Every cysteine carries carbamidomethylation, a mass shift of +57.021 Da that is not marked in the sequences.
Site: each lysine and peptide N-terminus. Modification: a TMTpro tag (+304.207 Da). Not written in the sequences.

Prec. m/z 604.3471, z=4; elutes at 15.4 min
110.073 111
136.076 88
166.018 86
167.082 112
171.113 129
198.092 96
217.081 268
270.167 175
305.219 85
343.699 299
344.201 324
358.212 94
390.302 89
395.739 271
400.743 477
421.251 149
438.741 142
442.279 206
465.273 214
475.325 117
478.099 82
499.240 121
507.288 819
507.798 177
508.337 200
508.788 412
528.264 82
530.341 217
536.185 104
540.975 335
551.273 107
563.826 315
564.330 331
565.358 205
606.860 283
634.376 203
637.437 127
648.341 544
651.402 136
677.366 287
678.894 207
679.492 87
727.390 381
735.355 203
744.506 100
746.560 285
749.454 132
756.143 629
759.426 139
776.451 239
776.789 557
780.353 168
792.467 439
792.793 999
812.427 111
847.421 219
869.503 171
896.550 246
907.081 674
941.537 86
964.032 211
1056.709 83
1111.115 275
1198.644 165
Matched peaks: 508.34 = y2, 565.36 = y3, 941.54 = y6, 442.28 = b1, 270.17 = b2++, 343.70 = b3++, 507.29 = b6++, 563.83 = b7++, 776.45 = y5-H2O, 110.07 = immonium H, 136.08 = immonium Y, 564.33 = b7++ isotope
Sequence: HPFIVDLIYAFQTGGK (confidence 99%)
Mods: only the fixed ones; Formula: C103[13C]14H178N22[15N]4O28; Protein match: Ribosomal protein S6 kinase beta-1 (RPS6KB1, P23443); Protein's organism: Homo sapiens; Order not fixed by the main ion series: I4-D6, I8-A10, F11-T13, G15-K16

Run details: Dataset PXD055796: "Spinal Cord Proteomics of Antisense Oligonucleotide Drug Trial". Origin (species): Homo sapiens. Recorded for this sample: run type: fraction series; material: spinal cord tissue; extract: high-pH reversed-phase peptide fraction; fraction: 60. Proteins were proteolysed with trypsin. The instrument was Orbitrap Astral, and the fragmentation method was HCD.